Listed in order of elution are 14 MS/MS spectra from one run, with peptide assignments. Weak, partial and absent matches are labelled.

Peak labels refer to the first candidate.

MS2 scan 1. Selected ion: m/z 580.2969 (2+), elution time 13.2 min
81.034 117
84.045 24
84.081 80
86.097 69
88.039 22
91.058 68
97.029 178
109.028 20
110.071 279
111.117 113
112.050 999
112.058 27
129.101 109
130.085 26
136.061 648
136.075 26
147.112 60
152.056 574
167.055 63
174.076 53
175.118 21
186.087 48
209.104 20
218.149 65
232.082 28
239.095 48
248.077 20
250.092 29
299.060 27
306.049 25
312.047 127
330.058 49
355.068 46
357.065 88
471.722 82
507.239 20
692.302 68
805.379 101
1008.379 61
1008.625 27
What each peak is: none
Peptide: no peptide assigned

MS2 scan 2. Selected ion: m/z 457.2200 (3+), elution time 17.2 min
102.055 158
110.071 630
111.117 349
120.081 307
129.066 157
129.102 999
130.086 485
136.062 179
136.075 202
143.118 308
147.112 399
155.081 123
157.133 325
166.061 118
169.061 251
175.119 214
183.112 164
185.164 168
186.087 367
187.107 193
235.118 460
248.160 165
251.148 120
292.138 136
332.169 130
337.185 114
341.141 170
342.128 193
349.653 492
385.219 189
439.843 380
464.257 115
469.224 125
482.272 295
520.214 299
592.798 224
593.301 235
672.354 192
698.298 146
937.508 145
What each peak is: 147.112 [y1], 672.354 [y6], 332.169 [b2], 469.224 [b3], 235.118 [b3 2+], 292.138 [b4 2+], 698.298 [b5], 349.653 [b5 2+], 520.214 [b8 2+], 129.102 [y1-H2O], 130.086 [y1-NH3], 341.141 [b5-NH3 2+], 342.128 [int DPE], 102.055 [immonium E], 110.071 [immonium H], 120.081 [immonium F]
Peptide: [+27.9949]-FRHNDPEDLAK
How sure: likely

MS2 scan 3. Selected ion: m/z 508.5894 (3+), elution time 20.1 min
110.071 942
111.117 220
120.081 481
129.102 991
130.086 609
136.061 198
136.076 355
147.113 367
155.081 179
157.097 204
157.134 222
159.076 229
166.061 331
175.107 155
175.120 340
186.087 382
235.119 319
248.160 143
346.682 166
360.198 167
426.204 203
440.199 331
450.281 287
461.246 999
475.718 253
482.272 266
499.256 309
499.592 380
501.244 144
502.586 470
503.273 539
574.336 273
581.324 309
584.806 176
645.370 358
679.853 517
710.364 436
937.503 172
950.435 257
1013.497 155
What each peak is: 175.120 [y1], 360.198 [y3], 461.246 [y4], 574.336 [y5], 645.370 [y6], 679.853 [y12 2+], 166.061 [b1], 440.199 [b7 2+], 950.435 [b8], 475.718 [b8 2+], 502.586 [p-H2O 3+], 110.071 [immonium H]
Peptide: [+27.9949]-HGERELEAITQGR
How sure: likely

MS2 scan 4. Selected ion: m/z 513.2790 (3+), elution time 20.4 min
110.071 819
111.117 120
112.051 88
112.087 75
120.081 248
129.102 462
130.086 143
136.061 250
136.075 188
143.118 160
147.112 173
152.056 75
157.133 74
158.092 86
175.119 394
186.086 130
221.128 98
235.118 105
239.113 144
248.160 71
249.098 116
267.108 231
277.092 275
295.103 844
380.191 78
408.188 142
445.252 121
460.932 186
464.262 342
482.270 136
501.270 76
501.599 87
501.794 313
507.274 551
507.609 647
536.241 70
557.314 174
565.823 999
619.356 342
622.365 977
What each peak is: 175.119 [y1], 619.356 [y5], 445.252 [y7 2+], 501.794 [y8 2+], 565.823 [y9 2+], 622.365 [y10 2+], 460.932 [y11 3+], 295.103 [b2], 408.188 [b3], 536.241 [b4], 158.092 [y1-NH3], 557.314 [y9-NH3 2+], 277.092 [b2-H2O], 267.108 [a2], 380.191 [a3], 507.274 [p-H2O 3+], 110.071 [immonium H], 112.087 [immonium R-NH3], 136.075 [immonium Y], 507.609 [p-H2O 3+ isotope]
Peptide: [+27.9949]-EHLQLNRPIYAR
How sure: likely

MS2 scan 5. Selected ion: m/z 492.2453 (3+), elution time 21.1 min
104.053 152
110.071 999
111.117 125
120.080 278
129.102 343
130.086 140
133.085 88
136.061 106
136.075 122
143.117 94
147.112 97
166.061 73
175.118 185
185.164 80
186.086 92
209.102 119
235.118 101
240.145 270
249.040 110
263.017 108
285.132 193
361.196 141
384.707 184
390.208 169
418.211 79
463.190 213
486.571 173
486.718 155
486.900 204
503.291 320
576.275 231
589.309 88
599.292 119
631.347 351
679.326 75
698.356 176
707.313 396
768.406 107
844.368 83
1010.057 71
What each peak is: 175.118 [y1], 390.208 [y3], 503.291 [y4], 631.347 [y5], 768.406 [y6], 384.707 [y6 2+], 463.190 [b3], 576.275 [b4], 707.313 [b5], 844.368 [b6], 486.718 [b7 2+], 486.571 [p-NH3 3+], 104.053 [immonium M], 110.071 [immonium H], 136.075 [immonium Y]
Peptide: [+27.9949]-RYDLMHQINTR
How sure: likely

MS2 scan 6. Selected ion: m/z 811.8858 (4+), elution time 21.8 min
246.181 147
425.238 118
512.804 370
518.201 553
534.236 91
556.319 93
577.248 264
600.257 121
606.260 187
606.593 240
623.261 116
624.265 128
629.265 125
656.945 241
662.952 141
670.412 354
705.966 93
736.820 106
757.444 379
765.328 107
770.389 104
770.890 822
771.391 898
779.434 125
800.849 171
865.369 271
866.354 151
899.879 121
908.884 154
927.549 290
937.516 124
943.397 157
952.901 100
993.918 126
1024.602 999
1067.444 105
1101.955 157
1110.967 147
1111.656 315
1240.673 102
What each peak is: 246.181 [y2], 670.412 [y6], 757.444 [y7], 927.549 [y9], 1024.602 [y10], 512.804 [y10 2+], 556.319 [y11 2+], 1240.673 [y12], 518.201 [b4], 624.265 [b11 2+], 736.820 [b14 2+], 765.328 [b15 2+], 800.849 [b16 2+], 534.236 [b16 3+], 865.369 [b17 2+], 577.248 [b17 3+], 908.884 [b18 2+], 606.260 [b18 3+], 1067.444 [b21 2+], 1110.967 [b22 2+], 899.879 [b18-H2O 2+], 943.397 [b19-H2O 2+], 993.918 [b20-H2O 2+], 1101.955 [b22-H2O 2+], 425.238 [int PVLD], 606.593 [b18 3+ isotope]
Peptide: [+27.9949]-MRSDPAHSAHEGPAGAESSTESPGLSPVLDVK
How sure: unlikely
Could also be: MRS[+27.9949]DPAHSAHEGPAGAESSTESPGLSPVLDVK, unlikely
Too few site-determining ions to place the modification firmly.

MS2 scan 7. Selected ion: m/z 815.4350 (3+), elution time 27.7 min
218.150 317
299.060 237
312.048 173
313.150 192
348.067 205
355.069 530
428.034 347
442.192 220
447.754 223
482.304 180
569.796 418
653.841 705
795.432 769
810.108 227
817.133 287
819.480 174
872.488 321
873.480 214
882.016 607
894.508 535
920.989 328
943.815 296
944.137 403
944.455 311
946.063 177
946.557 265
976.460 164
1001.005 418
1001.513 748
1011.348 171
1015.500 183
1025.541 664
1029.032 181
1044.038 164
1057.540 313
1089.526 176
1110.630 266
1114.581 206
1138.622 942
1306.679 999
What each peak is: 218.150 [y2], 872.488 [y8], 1001.513 [y9], 569.796 [y10 2+], 1306.679 [y12], 653.841 [y12 2+], 482.304 [b4], 795.432 [b7], 894.508 [b8], 447.754 [b8 2+], 1025.541 [b9], 1138.622 [b10], 1001.005 [b18 2+], 1057.540 [b19 2+], 1110.630 [a10]
Peptide: [+27.9949]-LRAIPTDVMLPAHEEQGNLLAK
How sure: likely

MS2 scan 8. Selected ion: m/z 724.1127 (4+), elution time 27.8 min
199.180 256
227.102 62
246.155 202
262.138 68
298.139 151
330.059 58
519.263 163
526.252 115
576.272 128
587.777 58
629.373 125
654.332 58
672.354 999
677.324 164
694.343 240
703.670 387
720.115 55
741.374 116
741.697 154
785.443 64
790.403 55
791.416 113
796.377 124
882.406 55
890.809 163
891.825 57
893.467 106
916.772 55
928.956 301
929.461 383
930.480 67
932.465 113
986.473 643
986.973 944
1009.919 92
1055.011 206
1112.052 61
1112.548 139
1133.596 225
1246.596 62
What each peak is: none
Peptide: none found

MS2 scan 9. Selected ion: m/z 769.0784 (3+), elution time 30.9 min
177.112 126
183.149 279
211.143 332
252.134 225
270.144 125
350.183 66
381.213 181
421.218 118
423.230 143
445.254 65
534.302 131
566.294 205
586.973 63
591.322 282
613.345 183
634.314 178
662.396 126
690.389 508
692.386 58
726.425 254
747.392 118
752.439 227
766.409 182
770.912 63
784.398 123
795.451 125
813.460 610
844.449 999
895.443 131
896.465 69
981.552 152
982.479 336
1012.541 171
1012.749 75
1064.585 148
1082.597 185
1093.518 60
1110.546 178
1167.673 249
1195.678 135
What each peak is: 381.213 [y3], 566.294 [y5], 766.409 [y7], 895.443 [y8], 982.479 [y9], 1110.546 [y10], 445.254 [b3], 613.345 [b5], 726.425 [b6], 813.460 [b7], 981.552 [b9], 1082.597 [b10], 1195.678 [b11], 1093.518 [y10-NH3], 795.451 [b7-H2O], 1064.585 [b10-H2O], 252.134 [int PAT-H2O], 270.144 [int PAT]
Peptide: [+27.9949]-RFLPALSPATLQSESLGQSFK
How sure: likely

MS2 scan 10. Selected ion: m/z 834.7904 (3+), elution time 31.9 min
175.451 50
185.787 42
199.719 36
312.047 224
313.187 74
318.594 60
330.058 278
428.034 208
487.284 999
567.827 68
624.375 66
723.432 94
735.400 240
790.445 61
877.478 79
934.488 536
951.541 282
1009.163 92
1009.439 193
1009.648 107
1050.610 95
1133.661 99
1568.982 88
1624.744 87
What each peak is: 487.284 [y5], 790.445 [y8], 877.478 [y9], 934.488 [y10], 624.375 [b6], 723.432 [b7], 951.541 [b9], 1050.610 [b10], 735.400 [b14 2+], 1133.661 [b11-H2O], 567.827 [b11-NH3 2+]
Peptide: [+27.9949]-GVTKPIVLDVTFNGVGSGFVPGSVK
How sure: unlikely

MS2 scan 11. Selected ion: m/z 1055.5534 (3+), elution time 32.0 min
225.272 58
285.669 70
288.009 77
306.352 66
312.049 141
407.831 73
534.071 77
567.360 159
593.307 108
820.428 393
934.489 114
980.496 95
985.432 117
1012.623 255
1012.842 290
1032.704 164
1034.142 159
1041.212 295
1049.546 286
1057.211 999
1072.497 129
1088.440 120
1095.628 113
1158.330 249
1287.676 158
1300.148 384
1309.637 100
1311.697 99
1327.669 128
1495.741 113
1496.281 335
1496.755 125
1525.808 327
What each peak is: 593.307 [y5], 820.428 [y14 2+], 567.360 [b5], 1525.808 [b15], 1049.546 [p-H2O 3+]
Peptide: [+27.9949]-IIVGRPVTFAGSSPDEALALTRYEAAFER
How sure: unlikely

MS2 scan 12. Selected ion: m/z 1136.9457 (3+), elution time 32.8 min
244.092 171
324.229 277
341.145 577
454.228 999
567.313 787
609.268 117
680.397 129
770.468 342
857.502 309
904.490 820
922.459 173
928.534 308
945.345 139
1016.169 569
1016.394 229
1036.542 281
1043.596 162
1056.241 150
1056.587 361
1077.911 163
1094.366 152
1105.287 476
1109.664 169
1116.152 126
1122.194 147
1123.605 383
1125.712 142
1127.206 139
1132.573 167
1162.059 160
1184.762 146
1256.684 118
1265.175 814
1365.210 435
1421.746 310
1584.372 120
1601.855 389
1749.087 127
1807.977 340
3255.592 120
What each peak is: 770.468 [y6], 857.502 [y7], 928.534 [y8], 1807.977 [y16], 904.490 [y16 2+], 1365.210 [y25 2+], 1421.746 [y26 2+], 244.092 [b3], 341.145 [b4], 454.228 [b5], 567.313 [b6], 680.397 [b7], 1601.855 [b16], 324.229 [int PLI]
Peptide: [+27.9949]-GSAPLIISLPHTGTDIPPDIESQLASPWLARK
How sure: possible

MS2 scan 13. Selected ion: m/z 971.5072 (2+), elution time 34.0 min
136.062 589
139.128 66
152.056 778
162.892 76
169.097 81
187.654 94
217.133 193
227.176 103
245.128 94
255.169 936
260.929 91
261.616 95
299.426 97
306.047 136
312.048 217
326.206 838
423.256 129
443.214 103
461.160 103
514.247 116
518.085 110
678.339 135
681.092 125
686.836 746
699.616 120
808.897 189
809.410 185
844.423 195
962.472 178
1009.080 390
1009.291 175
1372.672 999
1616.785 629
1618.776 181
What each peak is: 443.214 [y3], 514.247 [y4], 1372.672 [y12], 686.836 [y12 2+], 1616.785 [y14], 808.897 [y14 2+], 844.423 [y15 2+], 255.169 [b2], 326.206 [b3], 423.256 [b4], 227.176 [a2], 169.097 [int AP], 217.133 [int PF-CO], 245.128 [int PF]
Peptide: [+27.9949]-LLAPFPLNSAQTFAHMR
How sure: possible

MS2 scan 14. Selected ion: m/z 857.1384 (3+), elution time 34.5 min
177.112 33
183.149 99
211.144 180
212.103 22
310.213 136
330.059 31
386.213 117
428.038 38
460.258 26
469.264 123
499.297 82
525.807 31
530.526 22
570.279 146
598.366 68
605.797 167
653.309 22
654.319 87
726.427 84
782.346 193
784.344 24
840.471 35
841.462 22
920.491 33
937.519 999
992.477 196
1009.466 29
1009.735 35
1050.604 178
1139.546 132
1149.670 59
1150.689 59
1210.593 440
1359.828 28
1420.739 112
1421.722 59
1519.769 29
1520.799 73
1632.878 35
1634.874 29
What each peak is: 386.213 [y3], 499.297 [y4], 598.366 [y5], 726.427 [y7], 840.471 [y8], 937.519 [y9], 469.264 [y9 2+], 1050.604 [y10], 525.807 [y10 2+], 1149.670 [y11], 1359.828 [y13], 653.309 [b6], 782.346 [b7], 992.477 [b9], 1139.546 [b10], 570.279 [b10 2+], 1210.593 [b11], 605.797 [b11 2+], 654.319 [b12 2+], 1420.739 [b13], 1519.769 [b14], 1632.878 [b15], 920.491 [y9-NH3], 183.149 [int PL-CO], 211.144 [int PL], 212.103 [int PN], 310.213 [int PLV]
Peptide: [+27.9949]-MLTAAHEPLFAPLVLPNGAVLPNR
How sure: possible
Could also be: MLT[+27.9949]AAHEPLFAPLVLPNGAVLPNR, unlikely
Too few site-determining ions to place the modification firmly.

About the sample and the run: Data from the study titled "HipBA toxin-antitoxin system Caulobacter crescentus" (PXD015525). Species sampled: Caulobacter vibrioides NA1000. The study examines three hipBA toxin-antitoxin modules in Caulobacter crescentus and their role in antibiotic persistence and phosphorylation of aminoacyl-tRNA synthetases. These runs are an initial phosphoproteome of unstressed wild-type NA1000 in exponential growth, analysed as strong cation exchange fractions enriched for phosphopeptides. Cells lysed by pressure disruption, TCA/acetone protein precipitation, Lys-C/trypsin digestion, SCX fractionation, Fe-IMAC phosphopeptide enrichment; nano-LC C18 reversed phase, Q Exactive data-dependent MS/MS, positive mode. Experimental condition: strain: NA1000; material: cells; genotype: wild type; time: exponential phase; medium: PYE; extract: SCX fraction, IMAC phosphopeptide enrichment. Protease used: trypsin. Acquired on Q Exactive with HCD.